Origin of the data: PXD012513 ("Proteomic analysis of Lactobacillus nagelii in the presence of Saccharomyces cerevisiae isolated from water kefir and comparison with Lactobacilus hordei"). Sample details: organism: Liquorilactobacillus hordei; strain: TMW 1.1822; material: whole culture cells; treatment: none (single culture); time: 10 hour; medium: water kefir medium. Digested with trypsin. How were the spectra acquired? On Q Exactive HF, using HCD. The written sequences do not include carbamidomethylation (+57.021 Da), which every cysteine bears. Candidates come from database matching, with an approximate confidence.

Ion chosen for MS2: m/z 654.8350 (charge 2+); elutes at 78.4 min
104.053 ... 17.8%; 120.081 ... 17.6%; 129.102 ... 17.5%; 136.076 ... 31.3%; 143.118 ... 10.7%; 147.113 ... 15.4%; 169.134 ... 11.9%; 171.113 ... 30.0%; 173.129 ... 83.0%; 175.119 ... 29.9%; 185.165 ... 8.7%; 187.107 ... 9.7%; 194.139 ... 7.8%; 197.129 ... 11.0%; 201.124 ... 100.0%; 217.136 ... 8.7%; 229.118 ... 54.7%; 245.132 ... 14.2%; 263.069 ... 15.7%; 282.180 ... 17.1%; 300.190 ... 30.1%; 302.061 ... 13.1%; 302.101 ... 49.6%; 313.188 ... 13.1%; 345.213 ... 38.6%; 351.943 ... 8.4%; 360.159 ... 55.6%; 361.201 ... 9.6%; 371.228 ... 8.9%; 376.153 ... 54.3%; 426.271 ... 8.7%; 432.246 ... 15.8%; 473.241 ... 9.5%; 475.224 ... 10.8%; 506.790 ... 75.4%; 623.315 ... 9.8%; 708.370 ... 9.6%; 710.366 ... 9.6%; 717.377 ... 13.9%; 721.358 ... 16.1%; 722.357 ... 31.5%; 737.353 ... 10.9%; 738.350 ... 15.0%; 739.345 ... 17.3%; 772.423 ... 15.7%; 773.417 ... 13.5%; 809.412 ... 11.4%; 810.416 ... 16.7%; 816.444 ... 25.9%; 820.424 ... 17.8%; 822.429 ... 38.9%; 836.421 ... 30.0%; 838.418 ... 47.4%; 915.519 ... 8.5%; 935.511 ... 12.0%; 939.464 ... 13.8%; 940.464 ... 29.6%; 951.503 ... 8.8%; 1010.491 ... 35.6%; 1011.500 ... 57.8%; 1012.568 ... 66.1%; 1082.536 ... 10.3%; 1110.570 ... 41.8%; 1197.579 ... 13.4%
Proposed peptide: IDMIVSAM(+15.99)SPTK
Conf.: moderate
Alternatives: IDM(+15.99)IVSAMSPTK (very low)
Same sequence; the site is what is uncertain.
Source protein: Amino acid ABC transporter substrate-binding protein (BSQ50_11600, A0A3Q8CHY2) | Location: 105-116 | Organism: Liquorilactobacillus nagelii
Peak labels (top candidate): 147.113: y1 +K; 345.213: y3 +PT; 432.246: y4 +S; 737.353: y7 +SAM(+15.99); 836.421: y8 +V; 229.118: b2 +ID; 360.159: b3 +M; 473.241: b4 +I; 129.102: y1-H2O; 772.423: y8-CH4SO; 201.124: a2; 104.053: immonium M
Probably co-isolated: SIVAETGESFLR, 2+, precursor 654.84. Ions: 175.119: y1; 300.190: b3; 371.228: b4; 708.370: y6; 809.412: y7